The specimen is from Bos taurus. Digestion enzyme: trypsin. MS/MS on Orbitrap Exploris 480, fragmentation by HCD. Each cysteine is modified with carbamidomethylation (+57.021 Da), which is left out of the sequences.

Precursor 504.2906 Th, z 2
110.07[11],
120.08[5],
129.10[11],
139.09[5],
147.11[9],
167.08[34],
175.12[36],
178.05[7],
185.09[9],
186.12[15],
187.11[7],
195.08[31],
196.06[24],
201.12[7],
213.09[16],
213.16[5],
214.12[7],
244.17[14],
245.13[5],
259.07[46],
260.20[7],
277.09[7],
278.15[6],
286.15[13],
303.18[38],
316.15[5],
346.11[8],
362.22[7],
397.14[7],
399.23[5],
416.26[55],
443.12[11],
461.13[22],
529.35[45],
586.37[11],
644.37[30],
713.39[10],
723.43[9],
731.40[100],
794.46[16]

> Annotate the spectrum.
175.12 (y1) | 586.37 (y5) | 723.43 (y6) | 362.22 (y6(2+)) | 794.46 (y7) | 214.12 (b2) | 186.12 (a2) | 110.07 (Imm-H)

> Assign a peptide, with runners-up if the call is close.
NVAHNAILR (confidence 98%)

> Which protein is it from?
Retinal-specific phospholipid-transporting ATPase ABCA4 (ABCA4, F1MWM0), residues 1630 to 1638.